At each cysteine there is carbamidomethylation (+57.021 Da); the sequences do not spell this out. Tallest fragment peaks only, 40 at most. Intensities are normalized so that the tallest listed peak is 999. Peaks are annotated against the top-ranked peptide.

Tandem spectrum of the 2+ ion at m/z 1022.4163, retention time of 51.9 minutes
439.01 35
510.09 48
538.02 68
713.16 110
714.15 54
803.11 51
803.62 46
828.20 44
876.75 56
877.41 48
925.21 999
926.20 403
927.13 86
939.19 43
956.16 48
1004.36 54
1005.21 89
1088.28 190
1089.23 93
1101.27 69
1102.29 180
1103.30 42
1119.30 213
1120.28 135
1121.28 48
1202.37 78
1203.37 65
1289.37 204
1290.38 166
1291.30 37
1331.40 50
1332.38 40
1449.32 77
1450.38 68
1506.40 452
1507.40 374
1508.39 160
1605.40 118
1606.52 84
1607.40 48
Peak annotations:
713.16	y5+
828.20	y6+ +D
925.21	y7+ +P
1088.28	y8+ +Y
1202.37	y9+ +N
1289.37	y10+ +S
1449.32	y11+ +C
1506.40	y12+ +G
876.75	y14++ +FV
538.02	b5+
956.16	b9+
1119.30	b10+ +Y
1331.40	b12+ +PD
939.19	b9-NH3+
1101.27	b10-H2O+
1102.29	b10-NH3+
510.09	a5+
1605.40	b14+ or y13+
714.15	y5+ isotope
926.20	y7+ isotope
1089.23	y8+ isotope
1103.30	b10-NH3+ isotope
1120.28	b10+ isotope
1203.37	y9+ isotope
1290.38	y10+ isotope
1332.38	b12+ isotope
1450.38	y11+ isotope
1507.40	y12+ isotope
Plausible peptides: {"YGAFVGCSNYPDCNYTR": 0.99}
Modifications: only the fixed ones
Formula: C88H122N24O29S2
Theoretical neutral mass: 2042.8251 Da
Mass error: -3.4 ppm
Explained intensity: 85%
Backbone bonds with an ion: 9 of 16
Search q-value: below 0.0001
Measured neutral mass: 2042.818 Da
Order not fixed by the main ion series: Y1-A3, F4-V5, C13-R17

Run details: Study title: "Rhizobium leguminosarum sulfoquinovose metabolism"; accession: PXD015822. The material is from Rhizobium cf. leguminosarum. Digest: trypsin. Precursors were fragmented using CID; instrument: LTQ Orbitrap Elite. Fragment tolerance: 0.5 m/z.